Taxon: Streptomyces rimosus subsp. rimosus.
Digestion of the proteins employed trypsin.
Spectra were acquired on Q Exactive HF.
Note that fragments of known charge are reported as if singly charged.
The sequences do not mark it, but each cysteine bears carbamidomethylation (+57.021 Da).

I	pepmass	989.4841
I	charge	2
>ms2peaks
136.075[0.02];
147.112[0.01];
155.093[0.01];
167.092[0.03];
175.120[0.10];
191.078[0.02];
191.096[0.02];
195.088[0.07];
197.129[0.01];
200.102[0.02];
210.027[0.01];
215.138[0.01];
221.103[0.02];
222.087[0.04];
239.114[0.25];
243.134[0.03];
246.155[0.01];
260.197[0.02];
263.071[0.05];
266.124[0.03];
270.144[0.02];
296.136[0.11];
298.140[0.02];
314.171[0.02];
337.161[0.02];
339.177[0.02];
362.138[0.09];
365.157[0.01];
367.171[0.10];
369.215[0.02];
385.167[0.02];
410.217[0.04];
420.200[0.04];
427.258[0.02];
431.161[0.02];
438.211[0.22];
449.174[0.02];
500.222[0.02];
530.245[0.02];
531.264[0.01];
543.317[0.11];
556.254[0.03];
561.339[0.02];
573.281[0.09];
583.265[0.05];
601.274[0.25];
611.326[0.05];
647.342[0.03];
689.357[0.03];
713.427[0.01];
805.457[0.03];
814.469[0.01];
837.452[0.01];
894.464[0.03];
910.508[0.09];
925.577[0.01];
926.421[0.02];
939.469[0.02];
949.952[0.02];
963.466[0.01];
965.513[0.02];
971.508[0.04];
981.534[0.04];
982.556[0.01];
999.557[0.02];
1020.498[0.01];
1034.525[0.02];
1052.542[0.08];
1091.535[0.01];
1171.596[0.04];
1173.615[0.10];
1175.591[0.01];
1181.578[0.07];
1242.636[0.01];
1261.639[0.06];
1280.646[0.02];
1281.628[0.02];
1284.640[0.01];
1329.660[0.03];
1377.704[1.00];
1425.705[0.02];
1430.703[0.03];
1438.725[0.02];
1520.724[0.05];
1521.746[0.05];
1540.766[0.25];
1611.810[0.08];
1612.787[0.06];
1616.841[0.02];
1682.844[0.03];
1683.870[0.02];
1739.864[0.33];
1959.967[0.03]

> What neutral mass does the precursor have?
Result 1976.954 Da; calc: (m/z − 1.00728) × 2.

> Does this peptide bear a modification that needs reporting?
No.

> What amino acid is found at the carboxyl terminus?
R (arginine).

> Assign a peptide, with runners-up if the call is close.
{"THGAAYPVESAGFETTLAR": 0.99}

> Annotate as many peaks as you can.
m/z 136.075: imm(Y)
m/z 167.092: int. HG-CO
m/z 175.120: y1
m/z 195.088: int. HG
m/z 197.129: int. PV
m/z 200.102: int. GAA
m/z 215.138: int. TL
m/z 221.103: b2-H2O
m/z 239.114: b2
m/z 246.155: y2
m/z 266.124: int. HGA
m/z 296.136: b3
m/z 337.161: int. HGAA
m/z 339.177: a4
m/z 367.171: b4
m/z 410.217: a5
m/z 420.200: b5-H2O
m/z 438.211: b5
m/z 561.339: y5
m/z 573.281: a6
m/z 583.265: b6-H2O
m/z 601.274: b6
m/z 689.357: y13++
m/z 837.452: y7
m/z 894.464: y8
m/z 965.513: y9
m/z 1034.525: y10-H2O
m/z 1052.542: y10
m/z 1181.578: y11
m/z 1280.646: y12
m/z 1377.704: y13
m/z 1540.766: y14
m/z 1611.810: y15
m/z 1682.844: y16
m/z 1739.864: y17

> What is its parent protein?
Lactose phosphotransferase system repressor (glpR6, A0ABY3ZCV0), residues 52 to 70.

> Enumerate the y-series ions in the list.
y1, y2, y5, y7, y8, y9, y10, y11, y12, y13, y14, y15, y16 and y17.